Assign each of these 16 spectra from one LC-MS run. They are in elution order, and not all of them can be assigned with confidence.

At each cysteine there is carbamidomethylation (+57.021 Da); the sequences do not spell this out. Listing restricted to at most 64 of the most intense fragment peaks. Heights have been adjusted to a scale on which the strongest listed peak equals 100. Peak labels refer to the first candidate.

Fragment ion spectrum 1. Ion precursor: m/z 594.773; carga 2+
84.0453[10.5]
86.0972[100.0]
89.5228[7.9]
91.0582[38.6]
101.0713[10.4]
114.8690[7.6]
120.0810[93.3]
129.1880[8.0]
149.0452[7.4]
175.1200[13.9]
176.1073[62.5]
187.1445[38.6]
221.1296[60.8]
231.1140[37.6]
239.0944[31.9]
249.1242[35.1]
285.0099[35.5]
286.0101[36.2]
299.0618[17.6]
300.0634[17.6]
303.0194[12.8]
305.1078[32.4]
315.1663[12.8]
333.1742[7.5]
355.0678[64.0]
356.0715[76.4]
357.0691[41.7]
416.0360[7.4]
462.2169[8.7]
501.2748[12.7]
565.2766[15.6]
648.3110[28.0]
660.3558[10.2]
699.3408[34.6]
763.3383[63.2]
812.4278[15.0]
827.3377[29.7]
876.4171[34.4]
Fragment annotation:
Imm-L/I	86.10
Imm-F	120.08
y1	175.12
a2	221.13
b2-H2O	231.11
b2	249.12
y5-CH4SO	501.27
y5	565.28
y6-CH4SO	648.31
y7-CH4SO	763.34
y7	827.34
Peptide: FTIDM[+15.9949]TAM[+15.9949]AR
Reliability: 55%
Runners-up: anything else (prob. 45%)

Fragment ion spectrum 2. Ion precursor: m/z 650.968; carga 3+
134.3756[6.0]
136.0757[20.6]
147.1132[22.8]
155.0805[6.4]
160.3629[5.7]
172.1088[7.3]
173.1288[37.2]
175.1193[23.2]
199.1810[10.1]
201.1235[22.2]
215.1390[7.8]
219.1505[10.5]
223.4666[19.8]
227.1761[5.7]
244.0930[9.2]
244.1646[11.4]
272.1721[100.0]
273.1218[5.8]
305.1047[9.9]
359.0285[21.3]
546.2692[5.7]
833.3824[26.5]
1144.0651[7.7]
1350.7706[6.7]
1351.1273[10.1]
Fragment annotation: no ion series assigned
Peptide: unidentified

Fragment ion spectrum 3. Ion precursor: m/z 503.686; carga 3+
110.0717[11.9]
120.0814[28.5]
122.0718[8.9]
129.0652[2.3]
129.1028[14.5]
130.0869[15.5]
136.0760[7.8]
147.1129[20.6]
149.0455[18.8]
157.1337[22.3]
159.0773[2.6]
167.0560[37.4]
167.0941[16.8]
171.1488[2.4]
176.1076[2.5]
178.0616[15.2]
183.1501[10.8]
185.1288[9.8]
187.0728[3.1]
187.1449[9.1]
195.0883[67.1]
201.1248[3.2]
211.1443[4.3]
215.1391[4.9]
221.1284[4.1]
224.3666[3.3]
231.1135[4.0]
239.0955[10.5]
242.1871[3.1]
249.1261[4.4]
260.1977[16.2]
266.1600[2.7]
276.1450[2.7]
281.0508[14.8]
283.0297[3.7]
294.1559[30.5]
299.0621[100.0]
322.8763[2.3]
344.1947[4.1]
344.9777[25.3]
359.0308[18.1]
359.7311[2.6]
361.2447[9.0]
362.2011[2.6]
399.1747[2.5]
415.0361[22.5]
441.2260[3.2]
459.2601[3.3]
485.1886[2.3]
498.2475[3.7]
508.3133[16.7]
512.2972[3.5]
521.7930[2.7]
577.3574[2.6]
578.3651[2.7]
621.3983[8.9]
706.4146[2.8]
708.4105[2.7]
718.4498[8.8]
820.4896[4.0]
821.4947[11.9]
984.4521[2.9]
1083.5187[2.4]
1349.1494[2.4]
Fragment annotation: no ion series assigned
Peptide: no reliable match
A peptide near this m/z would explain some peaks: GHVFGEEQRPGTPLFTIK [z=4] - y1 147.11, b2 195.09, y2 260.20, b3 294.16, y3 361.24, b4 441.23, b5 498.25, y4 508.31, y5 621.40, y6 718.45

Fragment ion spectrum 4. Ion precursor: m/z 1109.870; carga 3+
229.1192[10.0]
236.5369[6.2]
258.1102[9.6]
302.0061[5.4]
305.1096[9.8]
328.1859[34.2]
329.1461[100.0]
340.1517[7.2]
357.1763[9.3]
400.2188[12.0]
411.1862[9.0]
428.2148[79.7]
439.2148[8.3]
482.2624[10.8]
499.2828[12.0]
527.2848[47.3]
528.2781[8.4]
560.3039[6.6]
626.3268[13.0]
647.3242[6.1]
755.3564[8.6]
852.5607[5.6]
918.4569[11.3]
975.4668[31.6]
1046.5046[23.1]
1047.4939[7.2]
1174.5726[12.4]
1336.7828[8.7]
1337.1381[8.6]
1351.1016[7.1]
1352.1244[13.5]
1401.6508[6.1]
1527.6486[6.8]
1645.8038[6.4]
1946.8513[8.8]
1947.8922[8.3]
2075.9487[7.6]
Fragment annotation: no ion series assigned
Peptide: none found

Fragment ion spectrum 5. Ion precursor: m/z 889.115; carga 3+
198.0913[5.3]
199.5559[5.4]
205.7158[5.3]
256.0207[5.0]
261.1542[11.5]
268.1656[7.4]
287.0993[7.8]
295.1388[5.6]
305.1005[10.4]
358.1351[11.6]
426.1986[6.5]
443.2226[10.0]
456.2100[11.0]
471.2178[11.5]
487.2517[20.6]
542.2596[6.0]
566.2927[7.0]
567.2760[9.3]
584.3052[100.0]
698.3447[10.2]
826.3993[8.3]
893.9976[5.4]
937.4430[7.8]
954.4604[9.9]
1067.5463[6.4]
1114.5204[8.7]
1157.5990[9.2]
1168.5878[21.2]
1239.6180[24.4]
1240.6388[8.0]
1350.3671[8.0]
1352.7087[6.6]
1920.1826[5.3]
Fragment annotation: no ion series assigned
Peptide: no confident match

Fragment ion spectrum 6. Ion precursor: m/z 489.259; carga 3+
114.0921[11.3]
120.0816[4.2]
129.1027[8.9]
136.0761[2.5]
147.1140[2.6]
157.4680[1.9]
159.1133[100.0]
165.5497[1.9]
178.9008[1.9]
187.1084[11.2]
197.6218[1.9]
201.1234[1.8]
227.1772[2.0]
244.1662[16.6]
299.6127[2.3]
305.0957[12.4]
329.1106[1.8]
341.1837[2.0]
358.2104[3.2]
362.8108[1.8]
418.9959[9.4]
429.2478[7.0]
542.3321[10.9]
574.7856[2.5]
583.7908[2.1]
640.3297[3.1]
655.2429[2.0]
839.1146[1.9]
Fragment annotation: no ion series assigned
Peptide: no reliable match

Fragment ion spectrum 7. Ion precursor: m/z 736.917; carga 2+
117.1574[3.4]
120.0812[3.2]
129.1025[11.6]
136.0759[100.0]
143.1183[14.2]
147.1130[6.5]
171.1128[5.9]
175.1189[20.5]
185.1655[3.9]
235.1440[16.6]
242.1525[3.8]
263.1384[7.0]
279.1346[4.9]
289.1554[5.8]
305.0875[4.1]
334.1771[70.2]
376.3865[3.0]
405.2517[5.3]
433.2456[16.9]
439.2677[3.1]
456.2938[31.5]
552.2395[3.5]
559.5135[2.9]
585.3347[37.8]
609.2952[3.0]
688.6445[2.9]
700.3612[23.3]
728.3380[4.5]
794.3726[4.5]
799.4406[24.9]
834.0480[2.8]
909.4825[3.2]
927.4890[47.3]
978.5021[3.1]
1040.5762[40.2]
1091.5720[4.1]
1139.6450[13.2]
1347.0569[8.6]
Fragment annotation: no ion series assigned
Peptide: unknown

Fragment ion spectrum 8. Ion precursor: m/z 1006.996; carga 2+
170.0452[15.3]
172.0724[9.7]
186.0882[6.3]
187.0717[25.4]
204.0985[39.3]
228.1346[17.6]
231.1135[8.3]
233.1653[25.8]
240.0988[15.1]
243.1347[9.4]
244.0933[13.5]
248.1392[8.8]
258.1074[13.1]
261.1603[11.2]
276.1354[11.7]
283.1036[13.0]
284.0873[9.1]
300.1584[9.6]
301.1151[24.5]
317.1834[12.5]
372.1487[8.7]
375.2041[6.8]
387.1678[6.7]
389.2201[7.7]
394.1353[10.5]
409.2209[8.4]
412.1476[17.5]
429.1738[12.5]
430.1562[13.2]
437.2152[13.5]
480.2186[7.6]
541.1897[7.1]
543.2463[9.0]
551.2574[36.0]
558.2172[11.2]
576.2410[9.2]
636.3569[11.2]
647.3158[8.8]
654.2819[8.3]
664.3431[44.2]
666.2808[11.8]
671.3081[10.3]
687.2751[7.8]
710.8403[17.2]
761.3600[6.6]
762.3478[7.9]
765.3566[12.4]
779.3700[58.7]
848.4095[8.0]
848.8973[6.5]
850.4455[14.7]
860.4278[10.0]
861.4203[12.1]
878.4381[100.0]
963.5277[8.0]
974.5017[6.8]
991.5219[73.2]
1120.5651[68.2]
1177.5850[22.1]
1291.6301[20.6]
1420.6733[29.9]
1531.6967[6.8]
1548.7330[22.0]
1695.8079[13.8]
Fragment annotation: no ion series assigned
Peptide: no confident match

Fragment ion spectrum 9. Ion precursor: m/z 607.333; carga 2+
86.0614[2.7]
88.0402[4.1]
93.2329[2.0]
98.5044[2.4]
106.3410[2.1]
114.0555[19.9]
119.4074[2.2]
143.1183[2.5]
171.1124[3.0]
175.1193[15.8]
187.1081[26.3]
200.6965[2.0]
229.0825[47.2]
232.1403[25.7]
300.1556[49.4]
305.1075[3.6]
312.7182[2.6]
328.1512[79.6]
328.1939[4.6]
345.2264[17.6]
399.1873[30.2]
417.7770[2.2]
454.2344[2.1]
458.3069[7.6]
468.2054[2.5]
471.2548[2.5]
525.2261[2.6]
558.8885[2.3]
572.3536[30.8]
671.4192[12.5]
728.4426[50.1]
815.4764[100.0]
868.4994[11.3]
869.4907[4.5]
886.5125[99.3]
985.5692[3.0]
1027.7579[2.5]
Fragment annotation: no ion series assigned
Peptide: none found

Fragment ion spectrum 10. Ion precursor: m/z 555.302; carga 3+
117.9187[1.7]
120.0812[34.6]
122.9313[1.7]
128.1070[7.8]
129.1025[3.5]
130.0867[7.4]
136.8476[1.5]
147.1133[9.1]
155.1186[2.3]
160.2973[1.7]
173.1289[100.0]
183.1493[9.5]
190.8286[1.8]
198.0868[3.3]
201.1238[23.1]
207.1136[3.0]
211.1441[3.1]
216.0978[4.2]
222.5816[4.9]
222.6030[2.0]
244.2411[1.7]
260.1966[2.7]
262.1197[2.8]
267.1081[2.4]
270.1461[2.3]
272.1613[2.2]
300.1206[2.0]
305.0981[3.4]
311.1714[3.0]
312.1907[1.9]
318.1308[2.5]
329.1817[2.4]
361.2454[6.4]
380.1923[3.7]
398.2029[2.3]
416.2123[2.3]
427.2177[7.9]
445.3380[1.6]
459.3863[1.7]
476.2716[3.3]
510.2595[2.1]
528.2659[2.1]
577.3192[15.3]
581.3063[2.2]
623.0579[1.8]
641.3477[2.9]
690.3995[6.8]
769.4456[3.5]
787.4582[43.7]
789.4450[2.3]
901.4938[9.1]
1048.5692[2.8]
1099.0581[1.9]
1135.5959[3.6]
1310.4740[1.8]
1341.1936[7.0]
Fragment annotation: no ion series assigned
Peptide: unknown

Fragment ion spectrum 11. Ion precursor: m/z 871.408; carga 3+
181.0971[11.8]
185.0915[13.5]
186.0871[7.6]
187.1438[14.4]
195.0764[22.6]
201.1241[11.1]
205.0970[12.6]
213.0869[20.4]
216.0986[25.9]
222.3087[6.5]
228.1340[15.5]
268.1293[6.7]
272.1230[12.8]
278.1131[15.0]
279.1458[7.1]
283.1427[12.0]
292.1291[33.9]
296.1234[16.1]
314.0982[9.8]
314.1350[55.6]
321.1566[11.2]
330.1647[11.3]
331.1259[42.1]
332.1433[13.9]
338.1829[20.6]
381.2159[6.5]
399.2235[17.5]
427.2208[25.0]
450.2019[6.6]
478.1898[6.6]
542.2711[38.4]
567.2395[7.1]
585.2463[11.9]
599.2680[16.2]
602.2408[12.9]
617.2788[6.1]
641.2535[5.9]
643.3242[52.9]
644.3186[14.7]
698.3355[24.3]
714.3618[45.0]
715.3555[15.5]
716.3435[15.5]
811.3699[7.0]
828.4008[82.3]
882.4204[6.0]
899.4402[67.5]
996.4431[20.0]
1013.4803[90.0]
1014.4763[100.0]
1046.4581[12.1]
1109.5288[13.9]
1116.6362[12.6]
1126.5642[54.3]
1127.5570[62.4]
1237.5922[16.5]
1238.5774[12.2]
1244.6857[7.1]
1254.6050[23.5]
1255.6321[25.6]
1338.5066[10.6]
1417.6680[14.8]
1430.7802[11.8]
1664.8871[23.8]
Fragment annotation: no ion series assigned
Peptide: unidentified

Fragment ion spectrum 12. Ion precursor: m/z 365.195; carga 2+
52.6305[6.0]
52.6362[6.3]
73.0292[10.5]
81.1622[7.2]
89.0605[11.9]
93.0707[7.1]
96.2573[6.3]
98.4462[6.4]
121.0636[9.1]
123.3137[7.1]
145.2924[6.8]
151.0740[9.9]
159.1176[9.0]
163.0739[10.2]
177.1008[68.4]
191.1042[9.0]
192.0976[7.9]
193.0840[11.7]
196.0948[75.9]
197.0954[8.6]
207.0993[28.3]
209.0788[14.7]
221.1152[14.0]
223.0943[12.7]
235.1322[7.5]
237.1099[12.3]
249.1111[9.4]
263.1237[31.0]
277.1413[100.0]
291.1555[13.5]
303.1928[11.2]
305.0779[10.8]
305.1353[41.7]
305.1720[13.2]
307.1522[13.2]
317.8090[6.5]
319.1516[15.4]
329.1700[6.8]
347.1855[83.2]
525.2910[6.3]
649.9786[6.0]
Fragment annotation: no ion series assigned
Peptide: unknown

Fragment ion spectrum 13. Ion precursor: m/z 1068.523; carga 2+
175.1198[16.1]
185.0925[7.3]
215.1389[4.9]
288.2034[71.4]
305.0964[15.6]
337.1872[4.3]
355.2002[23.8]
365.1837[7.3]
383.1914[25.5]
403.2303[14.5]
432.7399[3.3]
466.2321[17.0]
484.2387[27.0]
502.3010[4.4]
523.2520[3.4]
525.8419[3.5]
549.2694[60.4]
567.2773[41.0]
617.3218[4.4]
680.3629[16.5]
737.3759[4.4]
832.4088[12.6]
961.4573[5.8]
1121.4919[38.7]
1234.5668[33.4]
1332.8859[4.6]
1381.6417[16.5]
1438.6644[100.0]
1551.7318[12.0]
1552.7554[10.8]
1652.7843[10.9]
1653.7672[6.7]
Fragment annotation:
y1	175.12
int. LT	215.14
y2	288.20
a4	355.20
b4-H2O	365.18
b4	383.19
y3	403.23
b5-H2O	466.23
b5	484.24
y4	502.30
b6-H2O	567.28
y5	617.32
b7-H2O	680.36
b8-H2O	737.38
y7	832.41
y8	961.46
y9	1121.49
y10	1234.57
y11	1381.64
y12	1438.66
y13	1551.73
y14	1652.78
Peptide: [-17.0265]-QASLTTIGFICESQDVDLR
Reliability: 99%
Runners-up: -

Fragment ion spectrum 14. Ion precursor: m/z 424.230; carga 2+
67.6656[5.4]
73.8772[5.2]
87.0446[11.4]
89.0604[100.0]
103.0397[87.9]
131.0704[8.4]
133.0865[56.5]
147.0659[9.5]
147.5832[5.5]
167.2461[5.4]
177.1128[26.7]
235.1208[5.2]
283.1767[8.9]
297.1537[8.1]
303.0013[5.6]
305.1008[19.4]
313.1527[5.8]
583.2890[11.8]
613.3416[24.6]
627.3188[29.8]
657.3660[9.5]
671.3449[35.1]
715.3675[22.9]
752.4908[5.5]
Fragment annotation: no ion series assigned
Peptide: not identified

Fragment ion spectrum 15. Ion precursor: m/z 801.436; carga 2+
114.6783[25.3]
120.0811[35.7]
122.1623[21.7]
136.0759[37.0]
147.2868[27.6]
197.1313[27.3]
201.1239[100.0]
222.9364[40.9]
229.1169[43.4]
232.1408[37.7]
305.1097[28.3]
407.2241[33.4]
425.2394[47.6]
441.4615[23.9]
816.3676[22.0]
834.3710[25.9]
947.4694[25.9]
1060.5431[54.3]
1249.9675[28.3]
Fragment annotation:
a2	201.12
b2	229.12
y2	232.14
b4-H2O	425.24
y7-H2O	816.37
y7	834.37
y8	947.47
y9	1060.54
Peptide: EVLTVLLQLMDDGR
Reliability: 90%
Runners-up: -

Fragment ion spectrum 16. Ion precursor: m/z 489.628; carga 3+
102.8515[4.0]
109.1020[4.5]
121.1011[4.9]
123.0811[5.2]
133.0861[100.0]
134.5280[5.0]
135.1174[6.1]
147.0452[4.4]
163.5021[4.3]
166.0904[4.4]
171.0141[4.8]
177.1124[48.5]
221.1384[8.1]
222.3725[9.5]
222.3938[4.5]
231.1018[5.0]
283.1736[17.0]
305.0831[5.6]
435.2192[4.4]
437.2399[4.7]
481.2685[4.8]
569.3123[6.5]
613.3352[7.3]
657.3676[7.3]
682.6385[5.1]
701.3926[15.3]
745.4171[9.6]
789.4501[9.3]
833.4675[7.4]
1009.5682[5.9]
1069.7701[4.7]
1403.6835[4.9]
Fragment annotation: no ion series assigned
Peptide: none found

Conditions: Sample: Sordaria macrospora. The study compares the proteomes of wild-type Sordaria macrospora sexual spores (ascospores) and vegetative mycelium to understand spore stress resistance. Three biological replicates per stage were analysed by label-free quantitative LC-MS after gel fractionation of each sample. Mycelium (liquid SWG, 4 days) or ascospores (solid SWG, 9-12 days) ground in liquid nitrogen, lysed; 12% SDS-PAGE lanes cut into 6 slices, in-gel digestion, C18 STAGE tips; nanoLC C18 on Q Exactive HF, data-dependent top-10 HCD. Sample conditions: genotype: wild type; medium: SWG medium. Protease for the digest: trypsin. Recorded with HCD fragmentation (instrument: Q Exactive HF).